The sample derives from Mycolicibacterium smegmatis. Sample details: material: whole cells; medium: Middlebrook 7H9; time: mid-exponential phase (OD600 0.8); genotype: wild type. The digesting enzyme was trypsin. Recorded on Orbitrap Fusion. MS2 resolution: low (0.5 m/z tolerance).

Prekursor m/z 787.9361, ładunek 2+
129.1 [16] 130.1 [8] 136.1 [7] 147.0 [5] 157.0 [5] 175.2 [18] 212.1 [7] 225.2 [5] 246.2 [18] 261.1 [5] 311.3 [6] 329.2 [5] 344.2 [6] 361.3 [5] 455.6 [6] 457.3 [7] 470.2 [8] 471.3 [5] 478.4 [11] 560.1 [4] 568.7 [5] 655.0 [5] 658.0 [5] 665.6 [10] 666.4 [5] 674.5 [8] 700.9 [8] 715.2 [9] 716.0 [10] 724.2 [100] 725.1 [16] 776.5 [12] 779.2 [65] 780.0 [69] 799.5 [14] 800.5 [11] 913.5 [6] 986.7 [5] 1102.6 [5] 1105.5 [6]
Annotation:
| m/z | ion |
|---|---|
| 129.1 | a1+ or y1-H2O+ |
| 136.1 | imm Y |
| 147.0 | y1+ |
| 246.2 | y2+ |
| 457.3 | y4+ |
| 470.2 | b4+ |
| 478.4 | b8++ |
| 665.6 | b11++ |
| 700.9 | y12-H2O++ |
| 715.2 | b12++ |
| 776.5 | y6+ |
| 779.2 | prec-H2O++ |
| 799.5 | b7+ |
| 986.7 | y8-H2O+ |
| 1105.5 | y9+ |
Proposed sequence: RLAETLDRYPNVK
Confidence: 0.99
Mods: none | Explained intensity: 38% | Cleavages seen: 6 of 12 | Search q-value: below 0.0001 | Protein's organism: Mycolicibacterium smegmatis | Precursor neutral mass: 1573.858 Da | Order not fixed by the main ion series: R1-E4, T5-D7, P10-N11